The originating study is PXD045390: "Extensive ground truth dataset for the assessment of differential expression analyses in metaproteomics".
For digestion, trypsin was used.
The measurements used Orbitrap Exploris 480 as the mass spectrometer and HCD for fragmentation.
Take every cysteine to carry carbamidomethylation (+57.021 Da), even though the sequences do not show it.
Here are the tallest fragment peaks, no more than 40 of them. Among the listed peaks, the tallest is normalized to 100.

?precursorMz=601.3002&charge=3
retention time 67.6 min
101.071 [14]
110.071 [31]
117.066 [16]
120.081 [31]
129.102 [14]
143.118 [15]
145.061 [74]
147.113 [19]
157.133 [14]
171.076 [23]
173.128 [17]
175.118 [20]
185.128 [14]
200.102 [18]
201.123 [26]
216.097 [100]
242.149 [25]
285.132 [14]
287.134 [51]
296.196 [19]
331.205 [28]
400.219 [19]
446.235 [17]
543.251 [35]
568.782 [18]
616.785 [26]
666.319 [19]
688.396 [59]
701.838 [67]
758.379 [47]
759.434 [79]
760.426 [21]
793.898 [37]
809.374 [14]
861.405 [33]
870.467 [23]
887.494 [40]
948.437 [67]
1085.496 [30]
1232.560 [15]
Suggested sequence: SGAALAVFHSTGAADDGVR
Conf.: 99%
Modified residues: none
Theoretical neutral mass: 1800.8755 Da
Error: +1.8 ppm
Bond coverage: 12 of 18
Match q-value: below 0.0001
Fragment annotation: 175.118 (y1), 331.205 (y3), 446.235 (y4), 861.405 (y9), 948.437 (y10), 1085.496 (y11), 543.251 (y11(2+)), 1232.560 (y12), 616.785 (y12(2+)), 666.319 (y13(2+)), 701.838 (y14(2+)), 758.379 (y15(2+)), 793.898 (y16(2+)), 145.061 (b2), 216.097 (b3), 287.134 (b4), 400.219 (b5), 117.066 (a2), 157.133 (internal AL-28), 185.128 (internal AL), 200.102 (internal GAA), 285.132 (internal FH), 110.071 (immonium H), 120.081 (immonium F)